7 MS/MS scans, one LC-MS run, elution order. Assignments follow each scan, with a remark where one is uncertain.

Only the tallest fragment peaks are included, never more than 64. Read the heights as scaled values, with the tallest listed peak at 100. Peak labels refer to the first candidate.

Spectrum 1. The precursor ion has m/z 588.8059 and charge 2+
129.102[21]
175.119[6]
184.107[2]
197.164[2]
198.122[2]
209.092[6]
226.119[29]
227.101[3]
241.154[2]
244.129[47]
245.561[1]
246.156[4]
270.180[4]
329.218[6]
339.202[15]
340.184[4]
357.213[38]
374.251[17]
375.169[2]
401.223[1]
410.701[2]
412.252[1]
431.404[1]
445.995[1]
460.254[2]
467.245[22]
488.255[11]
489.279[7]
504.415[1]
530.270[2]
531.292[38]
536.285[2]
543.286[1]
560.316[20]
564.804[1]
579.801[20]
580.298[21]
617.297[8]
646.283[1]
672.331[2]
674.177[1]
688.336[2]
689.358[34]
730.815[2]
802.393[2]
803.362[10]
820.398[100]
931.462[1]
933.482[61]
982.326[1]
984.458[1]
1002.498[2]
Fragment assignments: 175.12 y1 +R, 246.16 y2 +A, 374.25 y3 +K, 489.28 y4 +D, 560.32 y5 +A, 689.36 y6 +E, 820.40 y7 +M, 410.70 y7^2, 933.48 y8 +I, 467.25 y8^2, 531.29 y9^2 +K, 244.13 b2 +DK, 357.21 b3 +I, 488.26 b4 +M, 617.30 b5 +E, 688.34 b6 +A, 803.36 b7 +D, 931.46 b8 +K, 1002.50 b9 +A, 543.29 y5-NH3, 672.33 y6-NH3, 802.39 y7-H2O, 226.12 b2-H2O, 227.10 b2-NH3, 339.20 b3-H2O, 340.18 b3-NH3, 329.22 a3, 579.80 precursor-H2O^2, 580.30 precursor-NH3^2
Shortlist:
1. DKIMEADKAR, probability 99%

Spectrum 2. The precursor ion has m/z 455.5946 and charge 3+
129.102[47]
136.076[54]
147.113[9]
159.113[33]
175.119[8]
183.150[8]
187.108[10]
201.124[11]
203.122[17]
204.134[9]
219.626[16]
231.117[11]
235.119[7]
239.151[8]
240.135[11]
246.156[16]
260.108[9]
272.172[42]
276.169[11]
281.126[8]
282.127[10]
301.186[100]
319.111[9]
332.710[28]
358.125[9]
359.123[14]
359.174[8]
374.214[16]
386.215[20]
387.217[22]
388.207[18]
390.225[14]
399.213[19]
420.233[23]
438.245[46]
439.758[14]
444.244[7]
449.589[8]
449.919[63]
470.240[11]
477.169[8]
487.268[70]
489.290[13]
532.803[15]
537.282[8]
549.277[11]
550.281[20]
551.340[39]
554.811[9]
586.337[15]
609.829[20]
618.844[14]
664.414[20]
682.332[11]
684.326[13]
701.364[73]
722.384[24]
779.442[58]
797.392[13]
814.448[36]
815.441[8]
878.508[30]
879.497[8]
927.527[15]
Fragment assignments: 147.11 y1 +K, 204.13 y2 +G, 301.19 y3 +P, 438.25 y4 +H, 219.63 y4^2, 276.17 y5^2 +L, 664.41 y6 +I, 332.71 y6^2, 779.44 y7 +D, 390.23 y7^2, 878.51 y8 +V, 439.76 y8^2, 489.29 y9^2 +V, 554.81 y10^2 +M, 618.84 y11^2 +Q, 487.27 b4, 586.34 b5 +V, 701.36 b6 +D, 814.45 b7 +I, 927.53 b8 +L, 532.80 b9^2 +H, 609.83 b11^2 +PG, 129.10 y1-H2O, 187.11 y2-NH3, 420.23 y4-H2O, 239.15 b2-H2O, 240.14 b2-NH3, 470.24 b4-NH3, 399.21 b7-NH3^2, 449.59 precursor-H2O^3, 449.92 precursor-NH3^3, 203.12 MV-CO internal, 231.12 MV internal, 235.12 HP internal, 260.11 QM internal, 359.17 QMV internal
Shortlist:
1. KQMVVDILHPGK, probability 99%

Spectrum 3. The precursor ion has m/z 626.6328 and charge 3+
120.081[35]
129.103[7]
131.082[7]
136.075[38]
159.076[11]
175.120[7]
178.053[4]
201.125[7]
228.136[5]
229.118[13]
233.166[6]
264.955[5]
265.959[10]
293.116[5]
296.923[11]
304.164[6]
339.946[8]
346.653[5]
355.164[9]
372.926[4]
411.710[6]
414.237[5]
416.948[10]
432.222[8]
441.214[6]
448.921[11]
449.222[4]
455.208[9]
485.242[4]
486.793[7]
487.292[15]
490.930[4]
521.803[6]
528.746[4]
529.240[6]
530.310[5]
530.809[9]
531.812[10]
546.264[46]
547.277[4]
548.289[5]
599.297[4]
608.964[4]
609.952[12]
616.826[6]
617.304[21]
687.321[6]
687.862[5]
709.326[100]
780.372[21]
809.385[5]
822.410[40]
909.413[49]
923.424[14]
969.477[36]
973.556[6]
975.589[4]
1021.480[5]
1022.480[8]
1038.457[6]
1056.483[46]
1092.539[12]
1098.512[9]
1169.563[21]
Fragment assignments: 175.12 y1 +R, 304.16 y2 +E, 432.22 y3 +Q, 546.26 y4 +N, 709.33 y5 +Y, 355.16 y5^2, 822.41 y6 +L, 411.71 y6^2, 969.48 y7 +F, 485.24 y7^2, 1098.51 y8 +E, 617.30 b5, 780.37 b6 +Y, 909.41 b7 +E, 455.21 b7^2, 1056.48 b8 +F, 528.75 b8^2, 1169.56 b9 +L, 529.24 y4-NH3, 346.65 y5-NH3^2, 809.39 y12-H2O^2, 599.30 b5-H2O, 1038.46 b8-H2O, 228.14 NL internal, 293.12 YE internal, 120.08 immonium F, 136.08 immonium Y
Shortlist:
1. KNLTC(+57.02)YEFLYNQER, probability 99%

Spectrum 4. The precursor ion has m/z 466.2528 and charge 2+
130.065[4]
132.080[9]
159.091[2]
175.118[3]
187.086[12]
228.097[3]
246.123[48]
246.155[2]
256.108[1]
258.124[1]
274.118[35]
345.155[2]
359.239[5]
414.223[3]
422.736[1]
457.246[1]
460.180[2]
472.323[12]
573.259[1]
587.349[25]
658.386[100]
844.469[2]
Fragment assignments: 175.12 y1 +R, 246.16 y2 +A, 359.24 y3 +I, 472.32 y4 +L, 587.35 y5 +D, 658.39 y6 +A, 844.47 y7 +W, 422.74 y7^2, 274.12 b2 +SW, 345.16 b3 +A, 460.18 b4 +D, 414.22 y7-NH3^2, 256.11 b2-H2O, 246.12 a2, 457.25 precursor-H2O^2, 258.12 WA internal, 159.09 immonium W
Shortlist:
1. SWADLIAR, probability 99%

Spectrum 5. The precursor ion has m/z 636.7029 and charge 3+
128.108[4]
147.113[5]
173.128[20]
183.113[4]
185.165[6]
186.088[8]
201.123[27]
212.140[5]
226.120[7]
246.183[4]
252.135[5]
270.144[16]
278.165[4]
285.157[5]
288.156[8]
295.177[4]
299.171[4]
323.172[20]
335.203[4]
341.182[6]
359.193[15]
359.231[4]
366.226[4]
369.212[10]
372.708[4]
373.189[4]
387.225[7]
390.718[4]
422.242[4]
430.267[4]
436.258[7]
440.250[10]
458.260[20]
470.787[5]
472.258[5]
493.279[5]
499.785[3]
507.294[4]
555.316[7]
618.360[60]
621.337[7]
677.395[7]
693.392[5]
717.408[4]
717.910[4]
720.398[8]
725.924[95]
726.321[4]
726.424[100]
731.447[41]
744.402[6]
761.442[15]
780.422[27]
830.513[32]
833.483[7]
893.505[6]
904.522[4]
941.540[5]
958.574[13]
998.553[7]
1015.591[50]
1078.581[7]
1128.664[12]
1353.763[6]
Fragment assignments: 147.11 y1 +K, 246.18 y2 +V, 618.36 y5 +PQF, 731.45 y6 +L, 366.23 y6^2, 830.51 y7 +V, 958.57 y8 +Q, 1015.59 y9 +G, 1128.66 y10 +I, 1353.76 y12 +PQ, 677.40 y12^2, 725.92 y13^2 +P, 761.44 y14^2 +A, 201.12 b2 +VT, 288.16 b3 +S, 387.23 b4 +V, 458.26 b5 +A, 555.32 b6 +P, 780.42 b8 +PQ, 893.51 b9 +I, 1078.58 b11 +GQ, 941.54 y8-NH3, 998.55 y9-NH3, 499.79 y9-NH3^2, 717.41 y13-NH3^2, 183.11 b2-H2O, 270.14 b3-H2O, 369.21 b4-H2O, 440.25 b5-H2O, 173.13 a2, 359.23 a4, 430.27 a5, 186.09 GQ internal, 226.12 PQ internal, 285.16 GQV internal, 299.17 QIG internal, 323.17 PPQ internal, 359.19 TSVA internal, 373.19 PQF internal, 436.26 PPQI internal, 472.26 PQFV internal, 493.28 PPQIG internal, 621.34 PPQIGQ internal, 717.91 y13-NH3^2 isotope, 726.42 y13^2 isotope
Shortlist:
1. VTSVAPPQIGQVLPQFVK, probability 99%

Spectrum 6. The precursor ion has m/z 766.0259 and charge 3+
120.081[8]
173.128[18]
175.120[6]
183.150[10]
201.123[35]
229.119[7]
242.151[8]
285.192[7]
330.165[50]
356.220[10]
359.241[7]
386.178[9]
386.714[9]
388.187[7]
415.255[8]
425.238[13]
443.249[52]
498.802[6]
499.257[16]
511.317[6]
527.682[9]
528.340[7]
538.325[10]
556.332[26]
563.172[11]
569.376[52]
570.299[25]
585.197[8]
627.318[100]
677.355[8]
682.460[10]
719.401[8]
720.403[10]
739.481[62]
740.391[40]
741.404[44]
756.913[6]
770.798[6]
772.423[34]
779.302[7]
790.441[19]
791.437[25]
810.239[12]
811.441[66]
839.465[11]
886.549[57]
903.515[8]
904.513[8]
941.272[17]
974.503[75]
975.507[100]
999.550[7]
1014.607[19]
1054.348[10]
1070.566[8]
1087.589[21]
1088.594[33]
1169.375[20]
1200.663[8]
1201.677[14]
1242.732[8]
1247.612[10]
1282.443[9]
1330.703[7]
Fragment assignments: 175.12 y1 +R, 359.24 y3 +AL, 569.38 y5 +PI, 285.19 y5^2, 682.46 y6 +L, 739.48 y7 +G, 886.55 y8 +F, 1014.61 y9 +Q, 1242.73 y11 +DL, 563.17 b4, 810.24 b6 +SC(+57.02), 941.27 b7 +M, 1054.35 b8 +L, 1169.38 b9 +D, 1282.44 b10 +L, 120.08 immonium F
Shortlist:
1. NC(+57.02)C(+57.02)QSC(+57.02)MLDLQFGLPIALR, probability 99%

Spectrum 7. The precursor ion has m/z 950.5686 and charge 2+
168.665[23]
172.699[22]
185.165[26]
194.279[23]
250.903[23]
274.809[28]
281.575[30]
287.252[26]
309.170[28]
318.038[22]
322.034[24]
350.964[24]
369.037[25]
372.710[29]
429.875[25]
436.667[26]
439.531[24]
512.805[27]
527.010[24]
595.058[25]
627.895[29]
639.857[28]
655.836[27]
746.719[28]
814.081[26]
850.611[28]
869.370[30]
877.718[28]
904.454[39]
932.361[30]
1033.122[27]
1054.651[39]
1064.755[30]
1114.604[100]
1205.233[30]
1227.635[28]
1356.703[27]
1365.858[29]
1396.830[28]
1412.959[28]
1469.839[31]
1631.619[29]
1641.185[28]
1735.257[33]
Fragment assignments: 1054.65 y10, 1396.83 b15
Shortlist:
1. AFSVVASALGVPALLPFLK, probability 60%
2. something else, probability 40%

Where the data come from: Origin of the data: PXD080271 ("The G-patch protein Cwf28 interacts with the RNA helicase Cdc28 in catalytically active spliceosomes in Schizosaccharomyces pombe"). Species of origin: Schizosaccharomyces pombe. The study asks which proteins associate with the essential fission yeast G-patch protein Cwf28, to place it within the spliceosome. Native Cwf28-containing complexes were isolated by tandem affinity purification from a TAP-tagged strain and identified by LC-MS/MS. Two biological replicates were each measured in technical duplicate, with no control pulldown. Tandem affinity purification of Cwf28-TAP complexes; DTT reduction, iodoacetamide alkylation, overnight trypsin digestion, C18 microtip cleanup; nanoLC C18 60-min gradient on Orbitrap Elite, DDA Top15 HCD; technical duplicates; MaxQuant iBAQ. Experimental condition: strain: h- cwf28-TAP::KanMX4; genotype: Cwf28 C-terminally TAP-tagged; material: tandem affinity purification eluate from cells; treatment: bait: Cwf28-TAP; medium: YE + 5S, 32 °C; extract: tandem affinity purification, tryptic digest. The peptides come from proteins digested with trypsin. Acquired on LTQ Orbitrap Elite with HCD.